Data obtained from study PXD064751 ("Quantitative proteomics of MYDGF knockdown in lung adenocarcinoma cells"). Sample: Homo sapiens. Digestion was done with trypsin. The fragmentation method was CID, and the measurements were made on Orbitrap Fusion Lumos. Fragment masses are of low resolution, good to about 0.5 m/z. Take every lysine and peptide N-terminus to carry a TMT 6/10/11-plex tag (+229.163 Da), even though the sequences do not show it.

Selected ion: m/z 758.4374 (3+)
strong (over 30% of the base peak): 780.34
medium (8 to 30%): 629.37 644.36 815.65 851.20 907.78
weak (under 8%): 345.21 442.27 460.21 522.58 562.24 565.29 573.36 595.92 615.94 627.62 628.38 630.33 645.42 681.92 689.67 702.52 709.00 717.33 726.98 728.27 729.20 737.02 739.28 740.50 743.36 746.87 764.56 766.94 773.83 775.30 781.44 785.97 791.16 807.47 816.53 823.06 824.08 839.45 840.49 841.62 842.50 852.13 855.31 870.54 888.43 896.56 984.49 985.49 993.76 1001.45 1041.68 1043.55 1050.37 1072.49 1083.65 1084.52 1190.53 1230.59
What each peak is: {"y3": 345.21, "y4": 460.21, "y5": 573.36, "y6": 644.36, "y10": 1083.65, "y15^2+": 823.06, "b4": 629.37, "b6": 839.45, "b7": 896.56, "b8": 1043.55, "b9^2+": 595.92, "b13^2+": 815.65, "b14^2+": 851.20, "b15^2+": 907.78, "y4-18": 442.27, "y13-18^2+": 709.00, "b4 isotope": 630.33, "b6 isotope": 840.49, "y10 isotope": 1084.52}
Sequence: GQTLPLGFM[+15.9949]VNLLALDGLR (prob. 0.99)
Modified residues: oxidation on M9 | Share of listed intensity explained: 40% | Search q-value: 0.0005 | Source protein: SAC3 domain-containing protein 1 (SAC3D1, A6NKF1) | Protein positions: 316-334 | Taxon: Homo sapiens | Observed mass: 2272.290 Da